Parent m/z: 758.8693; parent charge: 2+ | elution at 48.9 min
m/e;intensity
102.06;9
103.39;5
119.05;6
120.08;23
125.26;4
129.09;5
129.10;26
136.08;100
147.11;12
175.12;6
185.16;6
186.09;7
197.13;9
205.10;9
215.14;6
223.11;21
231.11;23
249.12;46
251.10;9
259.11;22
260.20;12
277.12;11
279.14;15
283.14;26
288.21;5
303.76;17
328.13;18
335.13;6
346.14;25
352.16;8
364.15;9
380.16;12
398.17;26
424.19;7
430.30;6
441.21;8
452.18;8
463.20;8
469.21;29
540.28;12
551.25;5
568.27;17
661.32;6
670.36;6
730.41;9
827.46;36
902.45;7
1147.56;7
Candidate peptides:
1. EFSYYPGQDAVLK - 0.99
Formula: C71H101N15O22
Calculated monoisotopic mass: 1515.7246 Da
Protein: UDP-glucuronosyltransferase (Ugt49B1, Q9W2J4)
Protein positions: 222-234
Taxon: Drosophila melanogaster
Precursor neutral mass: 1515.724 Da
Order taken from the database: E1-F2, G7-D9, A10-V11
Peak labels: 136.08 (imm. Y), 249.12 (a2), 827.46 (y8), 469.21 (int. PGQDA), 398.17 (int. PGQD), 129.10 (y1-H2O), 283.14 (int. PGQ), 346.14 (b3-H2O), 120.08 (imm. F), 259.11 (b2-H2O), 223.11 (int. SY-CO), 568.27 (int. PGQDAV), 147.11 (y1), 260.20 (y2), 277.12 (b2), 364.15 (b3), 102.06 (a1), 251.10 (int. SY), 730.41 (y7), 424.19 (int. YYP), 430.30 (y4)

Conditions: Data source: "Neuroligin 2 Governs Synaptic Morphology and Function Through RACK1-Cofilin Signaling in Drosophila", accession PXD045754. Source species: Drosophila melanogaster. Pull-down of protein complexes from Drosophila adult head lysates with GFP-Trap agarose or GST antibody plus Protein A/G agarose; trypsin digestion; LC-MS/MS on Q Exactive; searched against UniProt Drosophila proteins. Experimental condition: extract: affinity pull-down. The proteins had been digested by trypsin. Instrument = Q Exactive; fragmentation = HCD.